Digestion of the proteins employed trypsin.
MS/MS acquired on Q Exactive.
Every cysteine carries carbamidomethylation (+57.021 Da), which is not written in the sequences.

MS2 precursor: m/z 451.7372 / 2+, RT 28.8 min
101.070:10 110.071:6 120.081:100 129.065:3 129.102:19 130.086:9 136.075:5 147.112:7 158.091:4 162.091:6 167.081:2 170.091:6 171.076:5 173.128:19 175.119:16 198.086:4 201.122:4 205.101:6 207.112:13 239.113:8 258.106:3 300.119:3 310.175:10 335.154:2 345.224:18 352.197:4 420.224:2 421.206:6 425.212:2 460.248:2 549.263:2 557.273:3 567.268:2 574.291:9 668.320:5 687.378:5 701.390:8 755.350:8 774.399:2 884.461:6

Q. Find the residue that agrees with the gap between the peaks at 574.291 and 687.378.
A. The separation is 113.087, consistent with leucine or isoleucine (L/I) at residue mass 113.084.

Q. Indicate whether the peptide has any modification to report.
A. No reportable modification.

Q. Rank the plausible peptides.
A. QSLNDGIR
ID confidence: confident

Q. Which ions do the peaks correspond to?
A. 101.07: a1, 158.09: y1-NH3, 175.12: y1, 198.09: b2-H2O, 345.22: y3, 425.21: b4-H2O, 460.25: y4, 557.27: y5-NH3, 574.29: y5, 687.38: y6, 774.40: y7

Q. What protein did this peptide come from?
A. Glycosyl hydrolases family 2 sugar binding domain-containing protein (HMPREF9195_01654, A0AA87TGA5, Treponema medium), residues 541 to 548.

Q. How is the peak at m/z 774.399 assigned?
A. m/z 774.399 is y7: the last 7 residues (SLNDGIR), charge 1+.

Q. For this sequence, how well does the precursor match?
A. Error -2.1 ppm vs. calculated m/z 451.7381.

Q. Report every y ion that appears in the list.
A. y1, y3, y4, y5, y6 and y7.